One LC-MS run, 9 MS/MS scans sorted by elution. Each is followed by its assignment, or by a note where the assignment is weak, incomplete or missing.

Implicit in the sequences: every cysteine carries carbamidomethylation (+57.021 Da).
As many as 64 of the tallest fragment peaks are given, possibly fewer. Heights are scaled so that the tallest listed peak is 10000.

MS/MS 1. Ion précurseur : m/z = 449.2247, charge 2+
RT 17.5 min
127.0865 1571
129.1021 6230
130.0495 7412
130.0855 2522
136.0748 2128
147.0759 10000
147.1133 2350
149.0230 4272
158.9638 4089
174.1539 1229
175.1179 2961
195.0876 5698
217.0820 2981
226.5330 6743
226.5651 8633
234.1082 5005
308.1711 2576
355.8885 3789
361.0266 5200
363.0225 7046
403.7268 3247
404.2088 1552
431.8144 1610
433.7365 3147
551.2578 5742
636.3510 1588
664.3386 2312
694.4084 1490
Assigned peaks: none
Call: none found

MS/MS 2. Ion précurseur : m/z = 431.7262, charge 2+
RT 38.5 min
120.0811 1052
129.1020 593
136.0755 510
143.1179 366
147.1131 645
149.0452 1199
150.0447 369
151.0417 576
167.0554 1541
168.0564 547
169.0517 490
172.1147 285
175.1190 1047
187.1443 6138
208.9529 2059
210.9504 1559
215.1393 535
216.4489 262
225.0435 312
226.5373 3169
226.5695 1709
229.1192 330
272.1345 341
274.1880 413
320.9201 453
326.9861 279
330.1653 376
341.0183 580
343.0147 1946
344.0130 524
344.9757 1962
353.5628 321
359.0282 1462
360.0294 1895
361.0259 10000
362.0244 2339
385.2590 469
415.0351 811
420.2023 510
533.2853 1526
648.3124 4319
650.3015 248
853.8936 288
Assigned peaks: 175.1190 [y1 +R]; 420.2023 [y3 +MN]; 533.2853 [y4 +L]; 648.3124 [y5 +D]; 215.1393 [b2 +TL]; 330.1653 [b3 +D]; 272.1345 [y2-17]; 187.1443 [a2]
Call: TLDLMNR, 0.50

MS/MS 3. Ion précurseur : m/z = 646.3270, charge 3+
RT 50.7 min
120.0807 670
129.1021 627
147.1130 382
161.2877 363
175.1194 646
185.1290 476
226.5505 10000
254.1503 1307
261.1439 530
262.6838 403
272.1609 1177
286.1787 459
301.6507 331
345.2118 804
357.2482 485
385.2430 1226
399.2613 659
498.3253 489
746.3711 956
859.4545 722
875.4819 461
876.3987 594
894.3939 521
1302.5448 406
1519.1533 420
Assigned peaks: 147.1130 [y1 +K]; 345.2118 [y3 +PT]; 746.3711 [y7]; 859.4545 [y8 +L]; 894.3939 [b7]; 129.1021 [y1-18]; 876.3987 [b7-18]
Call: LTHYYESLALSAQDPTK, 0.90

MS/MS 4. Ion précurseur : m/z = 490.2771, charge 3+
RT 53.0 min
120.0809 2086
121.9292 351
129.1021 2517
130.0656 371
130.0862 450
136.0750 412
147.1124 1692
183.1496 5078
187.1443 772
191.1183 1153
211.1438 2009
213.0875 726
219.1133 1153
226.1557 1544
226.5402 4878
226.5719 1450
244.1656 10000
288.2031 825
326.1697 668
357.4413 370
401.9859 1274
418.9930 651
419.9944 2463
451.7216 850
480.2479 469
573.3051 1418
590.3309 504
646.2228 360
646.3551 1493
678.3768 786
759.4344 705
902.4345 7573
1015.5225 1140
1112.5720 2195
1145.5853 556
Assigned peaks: 147.1124 [y1 +K]; 244.1656 [y2 +P]; 1145.5853 [y10]; 573.3051 [y10^2+]; 678.3768 [y12^2+ +PI]; 211.1438 [b2 +IP]; 129.1021 [y1-18]; 130.0862 [y1-17]; 226.1557 [y2-18]; 183.1496 [a2]; 120.0809 [immonium F]
Call: IPIPVRDFTADPK, 0.90

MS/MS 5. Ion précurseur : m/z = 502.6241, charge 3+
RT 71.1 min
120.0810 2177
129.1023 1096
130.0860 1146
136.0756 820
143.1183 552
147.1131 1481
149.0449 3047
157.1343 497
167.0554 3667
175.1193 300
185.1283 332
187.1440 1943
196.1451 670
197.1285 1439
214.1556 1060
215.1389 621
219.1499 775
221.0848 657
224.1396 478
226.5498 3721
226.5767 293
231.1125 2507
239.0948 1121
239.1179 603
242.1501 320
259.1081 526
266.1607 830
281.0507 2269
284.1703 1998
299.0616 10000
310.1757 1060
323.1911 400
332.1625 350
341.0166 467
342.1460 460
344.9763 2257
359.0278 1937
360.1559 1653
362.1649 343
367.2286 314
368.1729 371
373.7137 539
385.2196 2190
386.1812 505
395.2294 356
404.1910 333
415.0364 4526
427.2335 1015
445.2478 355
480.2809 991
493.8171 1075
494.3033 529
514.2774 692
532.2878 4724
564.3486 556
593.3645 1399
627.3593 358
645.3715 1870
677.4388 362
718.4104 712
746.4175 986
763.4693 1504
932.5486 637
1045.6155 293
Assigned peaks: none
Call: none found

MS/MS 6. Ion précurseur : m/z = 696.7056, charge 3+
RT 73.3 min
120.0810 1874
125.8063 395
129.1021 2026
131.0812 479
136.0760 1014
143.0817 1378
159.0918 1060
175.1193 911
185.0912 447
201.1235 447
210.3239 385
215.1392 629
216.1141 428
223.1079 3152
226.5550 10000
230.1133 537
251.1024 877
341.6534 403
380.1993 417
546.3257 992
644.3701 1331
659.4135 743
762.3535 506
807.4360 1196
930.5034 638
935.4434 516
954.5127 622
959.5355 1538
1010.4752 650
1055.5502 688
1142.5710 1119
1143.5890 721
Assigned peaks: 546.3257 [y5]; 659.4135 [y6 +L]; 959.5355 [y9 +GGW]; 143.0817 [b2 +AA]; 230.1133 [b3 +S]; 129.1021 [y1-18]; 201.1235 [y2-17]; 159.0918 [immonium W]
Call: AASPGNHPNAVLGGWLTNLAK, 0.90
Further peaks fit a co-eluting peptide: SYSTFYGLIGER [z=2] - 175.1193 [y1]; 251.1024 [b2]; 644.3701 [y6]; 807.4360 [y7]; 954.5127 [y8]; 1055.5502 [y9]

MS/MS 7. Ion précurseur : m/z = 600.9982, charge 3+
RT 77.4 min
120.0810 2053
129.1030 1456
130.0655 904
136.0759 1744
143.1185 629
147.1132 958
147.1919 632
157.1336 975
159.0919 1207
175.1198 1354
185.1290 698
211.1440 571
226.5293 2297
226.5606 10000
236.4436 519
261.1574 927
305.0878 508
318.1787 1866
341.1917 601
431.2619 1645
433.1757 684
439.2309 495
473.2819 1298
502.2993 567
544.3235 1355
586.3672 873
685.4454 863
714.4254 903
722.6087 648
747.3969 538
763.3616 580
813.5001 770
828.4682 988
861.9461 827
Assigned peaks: 175.1198 [y1 +R]; 473.2819 [y4 +GQL]; 586.3672 [y5 +L]; 685.4454 [y6 +V]; 813.5001 [y7 +Q]; 120.0810 [immonium F]; 159.0919 [immonium W]
Call: KAWEFTPQQVLGQLR, 0.90

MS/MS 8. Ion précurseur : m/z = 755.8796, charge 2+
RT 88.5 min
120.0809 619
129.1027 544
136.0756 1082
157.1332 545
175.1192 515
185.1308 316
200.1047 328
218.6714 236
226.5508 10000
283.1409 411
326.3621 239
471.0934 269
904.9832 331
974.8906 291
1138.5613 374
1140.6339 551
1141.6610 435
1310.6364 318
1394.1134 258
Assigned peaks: none
Call: unidentified

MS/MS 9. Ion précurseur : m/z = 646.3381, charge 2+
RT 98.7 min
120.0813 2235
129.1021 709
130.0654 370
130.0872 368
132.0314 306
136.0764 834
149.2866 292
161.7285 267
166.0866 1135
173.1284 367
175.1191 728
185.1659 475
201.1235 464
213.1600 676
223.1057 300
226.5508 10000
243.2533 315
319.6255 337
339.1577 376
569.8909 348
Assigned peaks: 166.0866 [y1 +F]; 223.1057 [y2 +G]; 213.1600 [b2 +VI]; 185.1659 [a2]; 120.0813 [immonium F]
Call: VIVADGGWTIGGF, 0.60

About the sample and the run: Organism: Fomitopsis pinicola. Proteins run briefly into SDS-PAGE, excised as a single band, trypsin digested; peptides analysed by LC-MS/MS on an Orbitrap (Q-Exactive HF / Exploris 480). Cleavage enzyme: trypsin. Data acquired on Orbitrap Exploris 480.